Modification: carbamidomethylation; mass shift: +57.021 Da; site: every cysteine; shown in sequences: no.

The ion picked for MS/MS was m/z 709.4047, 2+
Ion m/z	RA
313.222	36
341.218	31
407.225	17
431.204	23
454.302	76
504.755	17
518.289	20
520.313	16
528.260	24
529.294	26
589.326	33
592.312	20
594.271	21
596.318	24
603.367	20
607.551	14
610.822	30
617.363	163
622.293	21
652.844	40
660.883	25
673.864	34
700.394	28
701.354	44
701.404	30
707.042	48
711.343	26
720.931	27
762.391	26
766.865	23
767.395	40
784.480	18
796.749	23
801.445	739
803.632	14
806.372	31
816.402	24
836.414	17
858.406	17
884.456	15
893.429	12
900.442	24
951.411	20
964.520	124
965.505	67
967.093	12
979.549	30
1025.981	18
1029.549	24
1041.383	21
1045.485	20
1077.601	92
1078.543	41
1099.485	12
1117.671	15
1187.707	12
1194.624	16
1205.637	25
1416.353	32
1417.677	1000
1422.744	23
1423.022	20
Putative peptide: VLQLYPSNKAAK(+86.04), probability 20% or VLQLYPSNK(+86.04)AAK, probability 20% or something else, probability 60%
Precursor neutral mass: 1416.795 Da
Ions assigned for the leading candidate: 313.22 (a3), 341.22 (b3), 454.30 (b4), 617.36 (b5), 700.39 (prec-H2O++), 801.45 (b7), 964.52 (y8), 1077.60 (y9), 1205.64 (y10)

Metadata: Material from Mus musculus was analysed. Sample details: material: kidney. enzyme=trypsin. Instrument = timsTOF Pro. Fragments with a clear isotope pattern were recalculated as singly charged ions.